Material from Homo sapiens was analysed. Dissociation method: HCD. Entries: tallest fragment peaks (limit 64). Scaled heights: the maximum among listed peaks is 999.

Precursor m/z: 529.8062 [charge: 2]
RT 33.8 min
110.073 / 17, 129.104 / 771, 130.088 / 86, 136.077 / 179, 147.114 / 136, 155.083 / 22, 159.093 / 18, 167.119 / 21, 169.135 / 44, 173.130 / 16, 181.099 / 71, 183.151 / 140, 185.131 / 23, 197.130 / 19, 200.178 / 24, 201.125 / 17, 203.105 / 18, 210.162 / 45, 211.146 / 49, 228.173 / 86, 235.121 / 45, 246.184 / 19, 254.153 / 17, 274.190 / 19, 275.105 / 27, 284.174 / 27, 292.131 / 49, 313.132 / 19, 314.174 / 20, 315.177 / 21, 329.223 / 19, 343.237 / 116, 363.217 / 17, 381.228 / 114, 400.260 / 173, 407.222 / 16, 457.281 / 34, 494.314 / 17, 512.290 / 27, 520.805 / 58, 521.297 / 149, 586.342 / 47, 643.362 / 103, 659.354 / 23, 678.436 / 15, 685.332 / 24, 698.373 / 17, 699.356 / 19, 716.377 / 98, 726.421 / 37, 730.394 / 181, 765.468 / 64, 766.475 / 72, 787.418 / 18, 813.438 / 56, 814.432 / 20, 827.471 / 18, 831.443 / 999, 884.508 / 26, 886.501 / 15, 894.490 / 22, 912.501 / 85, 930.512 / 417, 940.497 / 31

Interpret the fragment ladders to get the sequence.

The precursor is at m/z 529.8062, its charge is 2+, and its neutral mass is 1057.598 Da.

y fragments, read from the C-terminus, starting with one water and one proton (19.018):
y1 147.114: +128.096 = K
y2 246.184: +99.070 = V
y3 343.237: +97.053 = P
y4 400.260: +57.023 = G
y5 586.342: +186.082 = W
y6 643.362: +57.020 = G
y7 730.394: +87.032 = S
y8 831.443: +101.049 = T
y9 930.512: +99.069 = V
Taking the last y ion from MH+ leaves 128.09 = K

b series (read from the N-terminus; start 1.007, a proton):
b2 228.173: +227.166 = a gap consistent with K + V
b3 329.223: +101.050 = T
b? 659.354: +330.131 = a gap (residues unknown)
b? 716.377: +57.023 = G
b? 813.438: +97.061 = P
b? 912.501: +99.063 = V
Last b ion to whole peptide (MH+, less water): 128.09 = K

The spectrum is assigned to KVTSGWGPVK, calculated mass 1057.592 Da.

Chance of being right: 99%
Explained peaks: 129.104: y1-H2O; 130.088: y1-NH3; 147.114: y1; 155.083: GP internal; 159.093: immonium W; 169.135: PV-CO internal; 173.130: VT-CO internal; 197.130: PV internal; 200.178: a2; 201.125: VT internal; 210.162: b2-H2O; 211.146: b2-NH3; 228.173: b2; 246.184: y2; 254.153: GPV internal; 329.223: b3; 343.237: y3; 400.260: y4; 407.222: b8^2; 520.805: parent-H2O^2; 521.297: parent-NH3^2; 586.342: y5; 643.362: y6; 659.354: b6; 698.373: b7-H2O; 699.356: b7-NH3; 716.377: b7; 730.394: y7; 813.438: b8; 831.443: y8; 884.508: a9; 894.490: b9-H2O; 912.501: b9; 930.512: y9